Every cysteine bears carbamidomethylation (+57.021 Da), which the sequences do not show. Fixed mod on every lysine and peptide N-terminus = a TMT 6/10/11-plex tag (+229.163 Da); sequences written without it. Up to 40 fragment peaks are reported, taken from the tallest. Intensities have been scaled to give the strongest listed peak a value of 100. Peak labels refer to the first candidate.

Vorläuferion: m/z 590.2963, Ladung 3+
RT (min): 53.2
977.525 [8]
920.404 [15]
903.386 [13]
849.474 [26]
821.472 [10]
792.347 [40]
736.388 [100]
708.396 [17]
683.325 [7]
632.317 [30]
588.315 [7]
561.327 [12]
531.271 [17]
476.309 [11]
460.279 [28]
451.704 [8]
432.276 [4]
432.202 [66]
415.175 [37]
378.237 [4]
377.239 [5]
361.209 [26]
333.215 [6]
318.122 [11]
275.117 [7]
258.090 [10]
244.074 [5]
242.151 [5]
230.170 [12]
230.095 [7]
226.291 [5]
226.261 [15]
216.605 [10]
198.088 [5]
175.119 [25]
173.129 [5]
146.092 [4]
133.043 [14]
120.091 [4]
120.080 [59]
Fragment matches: 736.388 is b4 | 432.202 is y3 | 120.080 is imm F | 792.347 is y6 | 415.175 is y3-NH3 | 632.317 is y5 | 460.279 is b2 | 361.209 is b1 | 849.474 is b5 | 175.119 is y1 | 531.271 is y4 | 708.396 is a4 | 920.404 is y7 | 133.043 is imm C(cam) | 903.386 is y7-NH3 | 230.170 is cleaved tag | 561.327 is a3 | 318.122 is y2-NH3 | 821.472 is a5 | 258.090 is internal-PC | 216.605 is y3(2+) | 451.704 is y7-H2O(2+) | 977.525 is b6 | 230.095 is internal-PC-CO | 333.215 is a1 | 242.151 is internal-LQ
Candidate sequences:
* MVEFLQCTVPCR 99%
Modifications: only the fixed ones
Chemical formula: C73[13C]4H126N19[15N]O21S3
Theoretical neutral mass: 1767.8673 Da
Share of listed intensity explained: 87%
Backbone bonds with an ion: 9 of 11
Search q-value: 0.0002
Species: Homo sapiens
Order not fixed by the main ion series: E3-F4, P10-C11

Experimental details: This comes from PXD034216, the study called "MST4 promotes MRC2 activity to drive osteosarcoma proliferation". Species sampled: Homo sapiens. Sample conditions: strain: SaOS-2; material: osteosarcoma cells; tmt mix: MST4 overexpression and empty vector control, three replicates each. The digestion used trypsin. These are HCD spectra acquired on Orbitrap Fusion.